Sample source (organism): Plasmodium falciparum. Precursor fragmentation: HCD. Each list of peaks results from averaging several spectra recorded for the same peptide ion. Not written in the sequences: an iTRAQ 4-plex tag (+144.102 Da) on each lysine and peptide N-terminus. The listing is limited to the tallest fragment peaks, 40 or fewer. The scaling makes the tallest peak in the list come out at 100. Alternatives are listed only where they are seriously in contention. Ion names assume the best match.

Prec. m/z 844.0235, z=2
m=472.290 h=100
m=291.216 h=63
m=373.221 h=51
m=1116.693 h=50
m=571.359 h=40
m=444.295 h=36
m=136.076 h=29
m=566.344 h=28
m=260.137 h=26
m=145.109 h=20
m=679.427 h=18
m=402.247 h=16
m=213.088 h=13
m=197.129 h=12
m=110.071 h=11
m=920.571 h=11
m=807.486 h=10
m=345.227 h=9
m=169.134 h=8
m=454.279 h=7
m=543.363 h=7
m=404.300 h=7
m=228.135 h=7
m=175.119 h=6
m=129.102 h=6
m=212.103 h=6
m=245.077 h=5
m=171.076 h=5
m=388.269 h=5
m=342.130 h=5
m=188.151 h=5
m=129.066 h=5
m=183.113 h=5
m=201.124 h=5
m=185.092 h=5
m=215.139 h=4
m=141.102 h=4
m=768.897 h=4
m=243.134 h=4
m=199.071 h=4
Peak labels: [(145.109, "cleaved tag"), (169.134, "internal-VP-CO"), (197.129, "internal-VP"), (260.137, "b1"), (291.216, "y1"), (345.227, "a2"), (373.221, "b2"), (402.247, "y2-NH3"), (444.295, "a3"), (454.279, "b3-H2O"), (472.290, "b3"), (543.363, "a4"), (566.344, "y3"), (571.359, "b4"), (679.427, "y4"), (807.486, "y5"), (920.571, "y6"), (1116.693, "y8")]
Shortlist:
1. DLVVPVLQLFQK - high
Modifications: only the fixed ones
Chemical formula: C75[13C]6H135N17[15N]2O19
Monoisotopic mass: 1686.0324 Da
Cleavages seen: 9 of 11